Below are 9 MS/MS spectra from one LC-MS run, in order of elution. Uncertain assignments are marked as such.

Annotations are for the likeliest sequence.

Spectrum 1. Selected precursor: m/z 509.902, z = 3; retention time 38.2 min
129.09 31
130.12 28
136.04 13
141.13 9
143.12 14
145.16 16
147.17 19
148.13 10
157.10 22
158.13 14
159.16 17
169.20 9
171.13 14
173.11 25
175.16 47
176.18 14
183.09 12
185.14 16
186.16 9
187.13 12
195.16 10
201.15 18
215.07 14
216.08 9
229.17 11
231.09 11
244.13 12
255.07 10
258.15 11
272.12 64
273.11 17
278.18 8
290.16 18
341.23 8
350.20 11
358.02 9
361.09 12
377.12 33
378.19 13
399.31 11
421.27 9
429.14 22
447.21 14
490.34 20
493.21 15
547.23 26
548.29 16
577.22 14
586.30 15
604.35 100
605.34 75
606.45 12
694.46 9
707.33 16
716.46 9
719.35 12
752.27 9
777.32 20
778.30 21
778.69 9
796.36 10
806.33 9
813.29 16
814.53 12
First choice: unassigned

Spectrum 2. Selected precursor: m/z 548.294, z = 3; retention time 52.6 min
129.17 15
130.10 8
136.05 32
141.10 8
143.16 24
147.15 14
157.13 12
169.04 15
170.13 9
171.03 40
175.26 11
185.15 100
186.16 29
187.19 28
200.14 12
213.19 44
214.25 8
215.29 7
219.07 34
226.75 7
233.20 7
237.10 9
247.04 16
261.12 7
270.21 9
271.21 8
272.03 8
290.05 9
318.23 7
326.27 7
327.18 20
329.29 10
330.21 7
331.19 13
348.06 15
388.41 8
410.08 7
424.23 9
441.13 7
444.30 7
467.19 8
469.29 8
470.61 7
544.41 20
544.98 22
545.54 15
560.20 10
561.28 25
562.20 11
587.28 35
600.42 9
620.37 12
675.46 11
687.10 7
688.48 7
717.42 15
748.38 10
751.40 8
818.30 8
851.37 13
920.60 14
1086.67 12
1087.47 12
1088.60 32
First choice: none found

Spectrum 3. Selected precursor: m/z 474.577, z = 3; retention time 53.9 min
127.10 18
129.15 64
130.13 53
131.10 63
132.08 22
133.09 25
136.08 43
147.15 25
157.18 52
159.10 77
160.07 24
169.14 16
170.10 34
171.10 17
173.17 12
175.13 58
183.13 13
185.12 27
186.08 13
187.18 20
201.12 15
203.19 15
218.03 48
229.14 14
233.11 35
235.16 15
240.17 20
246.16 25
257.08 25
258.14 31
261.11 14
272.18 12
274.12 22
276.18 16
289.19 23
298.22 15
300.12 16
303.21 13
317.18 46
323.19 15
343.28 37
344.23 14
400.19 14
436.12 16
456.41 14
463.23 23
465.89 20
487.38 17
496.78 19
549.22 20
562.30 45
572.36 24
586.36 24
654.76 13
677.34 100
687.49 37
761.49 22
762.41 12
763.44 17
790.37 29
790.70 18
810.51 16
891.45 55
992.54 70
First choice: no confident match

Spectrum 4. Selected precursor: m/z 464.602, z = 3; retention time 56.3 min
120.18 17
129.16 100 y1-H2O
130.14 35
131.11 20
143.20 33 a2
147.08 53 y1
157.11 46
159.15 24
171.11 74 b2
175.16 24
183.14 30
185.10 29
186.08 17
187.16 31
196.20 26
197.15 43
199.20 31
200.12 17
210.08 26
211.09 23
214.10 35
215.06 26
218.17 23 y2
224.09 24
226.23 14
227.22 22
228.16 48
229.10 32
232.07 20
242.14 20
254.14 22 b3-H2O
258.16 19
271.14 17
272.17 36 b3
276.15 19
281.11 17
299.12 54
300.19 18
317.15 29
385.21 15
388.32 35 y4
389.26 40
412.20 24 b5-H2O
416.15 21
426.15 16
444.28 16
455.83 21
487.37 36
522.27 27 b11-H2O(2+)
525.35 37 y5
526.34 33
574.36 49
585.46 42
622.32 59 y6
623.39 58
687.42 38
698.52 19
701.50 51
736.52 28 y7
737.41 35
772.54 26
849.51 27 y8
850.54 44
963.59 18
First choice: IGTSAIINPHGIAK - 0.99

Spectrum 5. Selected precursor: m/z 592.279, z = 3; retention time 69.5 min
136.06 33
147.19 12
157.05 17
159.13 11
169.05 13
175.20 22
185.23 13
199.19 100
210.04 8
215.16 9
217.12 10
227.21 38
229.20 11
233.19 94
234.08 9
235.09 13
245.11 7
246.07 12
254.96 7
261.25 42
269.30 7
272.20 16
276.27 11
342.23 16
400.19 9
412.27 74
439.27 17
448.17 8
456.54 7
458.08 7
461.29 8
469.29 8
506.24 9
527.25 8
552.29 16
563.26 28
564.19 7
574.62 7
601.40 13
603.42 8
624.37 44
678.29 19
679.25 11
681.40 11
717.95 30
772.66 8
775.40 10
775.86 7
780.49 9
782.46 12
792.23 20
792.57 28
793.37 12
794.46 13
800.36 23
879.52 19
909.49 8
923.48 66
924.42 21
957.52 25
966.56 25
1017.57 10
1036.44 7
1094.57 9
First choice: none found

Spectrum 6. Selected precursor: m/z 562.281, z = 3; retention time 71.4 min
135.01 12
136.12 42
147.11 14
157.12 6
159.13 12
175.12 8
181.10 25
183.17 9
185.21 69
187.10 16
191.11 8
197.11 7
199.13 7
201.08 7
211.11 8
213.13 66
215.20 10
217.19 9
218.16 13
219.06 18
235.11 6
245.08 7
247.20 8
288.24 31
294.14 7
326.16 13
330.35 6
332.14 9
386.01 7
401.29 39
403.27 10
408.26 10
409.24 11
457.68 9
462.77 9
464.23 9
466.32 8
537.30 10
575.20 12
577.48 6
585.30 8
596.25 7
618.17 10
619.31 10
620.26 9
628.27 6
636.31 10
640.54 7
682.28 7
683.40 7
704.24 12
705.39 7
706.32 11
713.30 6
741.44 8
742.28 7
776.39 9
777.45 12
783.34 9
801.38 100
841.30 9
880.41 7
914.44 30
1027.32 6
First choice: no reliable match

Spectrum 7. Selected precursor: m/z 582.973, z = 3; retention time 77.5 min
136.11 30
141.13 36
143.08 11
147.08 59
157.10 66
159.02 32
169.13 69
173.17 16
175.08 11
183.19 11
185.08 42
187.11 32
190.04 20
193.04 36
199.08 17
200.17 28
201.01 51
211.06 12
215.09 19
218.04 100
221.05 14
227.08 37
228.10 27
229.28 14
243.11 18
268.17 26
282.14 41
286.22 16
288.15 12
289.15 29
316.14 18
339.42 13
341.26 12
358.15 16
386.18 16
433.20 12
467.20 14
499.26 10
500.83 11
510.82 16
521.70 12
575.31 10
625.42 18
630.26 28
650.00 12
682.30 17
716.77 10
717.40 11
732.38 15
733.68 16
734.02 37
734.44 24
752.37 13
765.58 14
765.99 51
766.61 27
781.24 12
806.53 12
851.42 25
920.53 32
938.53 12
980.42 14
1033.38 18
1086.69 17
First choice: unassigned

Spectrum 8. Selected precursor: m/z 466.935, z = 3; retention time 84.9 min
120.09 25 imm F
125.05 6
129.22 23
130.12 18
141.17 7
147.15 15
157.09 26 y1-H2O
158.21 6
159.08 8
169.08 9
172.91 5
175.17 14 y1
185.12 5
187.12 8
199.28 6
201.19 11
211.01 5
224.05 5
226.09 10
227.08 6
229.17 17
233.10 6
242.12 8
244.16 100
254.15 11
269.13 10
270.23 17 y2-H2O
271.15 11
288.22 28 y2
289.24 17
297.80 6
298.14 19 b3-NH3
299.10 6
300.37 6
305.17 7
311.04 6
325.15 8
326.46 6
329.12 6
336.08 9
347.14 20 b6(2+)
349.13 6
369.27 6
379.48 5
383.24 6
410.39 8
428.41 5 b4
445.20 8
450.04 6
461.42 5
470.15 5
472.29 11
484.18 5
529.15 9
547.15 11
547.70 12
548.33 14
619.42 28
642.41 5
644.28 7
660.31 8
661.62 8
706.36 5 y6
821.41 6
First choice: RTGLQHLGTFIR - 0.60

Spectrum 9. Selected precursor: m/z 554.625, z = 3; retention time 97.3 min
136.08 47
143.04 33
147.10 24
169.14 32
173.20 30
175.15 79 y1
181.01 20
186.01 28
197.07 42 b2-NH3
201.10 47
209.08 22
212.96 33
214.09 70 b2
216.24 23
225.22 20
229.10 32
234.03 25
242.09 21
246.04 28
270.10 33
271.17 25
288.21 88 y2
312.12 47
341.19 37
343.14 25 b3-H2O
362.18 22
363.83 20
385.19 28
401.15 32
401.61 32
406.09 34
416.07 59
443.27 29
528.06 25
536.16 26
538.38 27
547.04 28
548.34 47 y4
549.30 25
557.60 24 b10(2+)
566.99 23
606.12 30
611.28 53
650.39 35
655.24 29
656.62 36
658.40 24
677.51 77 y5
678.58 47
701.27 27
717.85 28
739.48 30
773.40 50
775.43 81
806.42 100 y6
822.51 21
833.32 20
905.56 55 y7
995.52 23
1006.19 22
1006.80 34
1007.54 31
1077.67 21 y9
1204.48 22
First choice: VNFSHATVEEFLLR - 0.99

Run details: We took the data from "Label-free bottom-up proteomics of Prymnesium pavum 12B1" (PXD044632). The biological material was derived from Prymnesium parvum. Recorded for this sample: strain: 12B1; material: lyophilized cell pellet; extract: tryptic peptides (urea/SDS lysate). Cleavage enzyme: trypsin. Acquisition details: instrument Orbitrap Fusion, fragmentation HCD. Low-resolution MS/MS; allow 0.5 m/z on fragment masses.